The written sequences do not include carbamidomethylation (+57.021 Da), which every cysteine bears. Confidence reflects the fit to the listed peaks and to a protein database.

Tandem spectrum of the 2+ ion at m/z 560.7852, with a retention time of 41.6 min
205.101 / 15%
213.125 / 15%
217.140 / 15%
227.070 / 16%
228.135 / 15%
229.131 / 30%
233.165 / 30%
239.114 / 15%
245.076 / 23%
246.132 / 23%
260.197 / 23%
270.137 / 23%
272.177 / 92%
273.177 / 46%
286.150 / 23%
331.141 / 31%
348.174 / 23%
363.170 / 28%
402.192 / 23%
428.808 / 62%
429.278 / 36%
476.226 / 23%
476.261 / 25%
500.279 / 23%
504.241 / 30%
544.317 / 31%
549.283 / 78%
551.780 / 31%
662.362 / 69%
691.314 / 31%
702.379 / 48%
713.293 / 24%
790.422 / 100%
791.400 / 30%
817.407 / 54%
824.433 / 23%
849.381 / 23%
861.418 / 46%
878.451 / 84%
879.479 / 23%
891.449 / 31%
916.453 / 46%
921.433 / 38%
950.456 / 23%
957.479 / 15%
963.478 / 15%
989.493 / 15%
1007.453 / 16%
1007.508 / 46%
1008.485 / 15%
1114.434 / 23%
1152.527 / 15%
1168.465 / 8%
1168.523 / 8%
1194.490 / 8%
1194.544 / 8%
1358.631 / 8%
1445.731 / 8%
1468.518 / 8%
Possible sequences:
1. LGCQICLTR: 98%
Modifications: only the fixed ones | Elemental formula: C45H81N15O14S2 | Monoisotopic mass: 1119.5529 Da | Precursor mass error: +2.6 ppm | Share of listed intensity explained: 21% | Cleavages seen: 5 of 8 | Stretches of unproven order: C6-R9
Identified fragments: y4 at 549.28, y5 at 662.36, y6 at 790.42, y7 at 950.46, y8++ at 504.24, b3 at 331.14, parent-H2O++ at 551.78

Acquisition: Organism(s): Oncorhynchus mykiss. The sample: material: posterior intestinal mucosa; treatment: mock exposure (sterile tryptic soya broth); time: 3 days post exposure; extract: FASP tryptic digest. Peptides were produced with trypsin as the protease. Run on TripleTOF 5600.